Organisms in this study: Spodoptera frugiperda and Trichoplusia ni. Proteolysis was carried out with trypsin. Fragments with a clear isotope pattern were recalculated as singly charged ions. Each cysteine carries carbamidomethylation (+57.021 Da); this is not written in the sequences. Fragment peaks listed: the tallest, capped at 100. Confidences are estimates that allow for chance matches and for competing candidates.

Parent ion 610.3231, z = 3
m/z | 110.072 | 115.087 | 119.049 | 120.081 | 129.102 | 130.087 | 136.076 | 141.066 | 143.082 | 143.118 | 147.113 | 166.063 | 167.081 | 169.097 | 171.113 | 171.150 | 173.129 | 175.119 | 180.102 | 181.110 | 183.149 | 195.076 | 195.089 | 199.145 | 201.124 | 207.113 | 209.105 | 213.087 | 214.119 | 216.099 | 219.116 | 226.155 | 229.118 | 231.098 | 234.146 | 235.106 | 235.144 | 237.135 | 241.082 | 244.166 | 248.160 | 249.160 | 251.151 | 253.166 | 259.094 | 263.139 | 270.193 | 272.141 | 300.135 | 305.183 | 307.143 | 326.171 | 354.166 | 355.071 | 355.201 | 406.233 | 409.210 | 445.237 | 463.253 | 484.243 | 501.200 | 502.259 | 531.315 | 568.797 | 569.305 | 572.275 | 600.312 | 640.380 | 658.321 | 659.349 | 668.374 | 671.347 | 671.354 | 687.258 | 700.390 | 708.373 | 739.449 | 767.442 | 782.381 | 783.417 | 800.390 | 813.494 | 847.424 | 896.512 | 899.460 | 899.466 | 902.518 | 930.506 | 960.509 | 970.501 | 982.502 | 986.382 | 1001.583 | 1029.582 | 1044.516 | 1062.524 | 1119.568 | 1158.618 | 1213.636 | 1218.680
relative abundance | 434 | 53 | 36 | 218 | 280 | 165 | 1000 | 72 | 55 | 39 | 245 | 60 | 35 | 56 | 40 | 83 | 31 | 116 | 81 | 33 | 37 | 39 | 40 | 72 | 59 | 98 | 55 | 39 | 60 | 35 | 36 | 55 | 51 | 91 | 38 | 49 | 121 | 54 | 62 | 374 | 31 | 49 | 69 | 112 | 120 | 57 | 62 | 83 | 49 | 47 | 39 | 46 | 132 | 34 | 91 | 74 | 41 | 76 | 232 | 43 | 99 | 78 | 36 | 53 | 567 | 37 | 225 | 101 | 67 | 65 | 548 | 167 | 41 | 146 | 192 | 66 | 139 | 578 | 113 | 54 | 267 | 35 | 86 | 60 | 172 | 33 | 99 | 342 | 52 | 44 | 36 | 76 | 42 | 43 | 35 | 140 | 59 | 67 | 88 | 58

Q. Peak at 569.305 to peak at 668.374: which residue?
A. The peaks are 99.069 apart, matching valine (V) with residue mass 99.068.

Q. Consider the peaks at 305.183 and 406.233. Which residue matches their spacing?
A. The interval measures 101.050 and matches threonine (T), residue mass 101.048.

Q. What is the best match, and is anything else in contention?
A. LRPSDVVYVEAHGTGTK (0.99)

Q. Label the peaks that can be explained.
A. 147.113: y1+, 248.160: y2+, 305.183: y3+, 406.233: y4+, 463.253: y5+, 600.312: y6+, 671.347: y7+, 800.390: y8+, 899.460: y9+, 1062.524: y10+, 270.193: b2+, 569.305: b5+, 668.374: b6+, 767.442: b7+, 930.506: b8+, 1029.582: b9+, 1158.618: b10+, 129.102: y1-H2O+, 130.087: y1-NH3+, 445.237: y5-H2O+, 782.381: y8-H2O+, 1044.516: y10-H2O+, 253.166: b2-NH3+, 175.119: b3-H2O++, 640.380: a6+, 739.449: a7+, 1001.583: a9+, 171.150: int. VV-CO, 181.110: int. AH-CO, 195.089: int. HG, 199.145: int. VV, 201.124: int. VE-CO, 209.105: int. AH, 216.099: int. GTG, 229.118: int. VE, 235.144: int. VY-CO, 263.139: int. VY, 110.072: H immonium, 136.076: Y immonium

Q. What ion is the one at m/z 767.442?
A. Peak at m/z 767.442, assigned b7+: the first 7 residues (LRPSDVV), charge 1+.

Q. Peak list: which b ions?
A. b2, b5, b6, b7, b8, b9 and b10.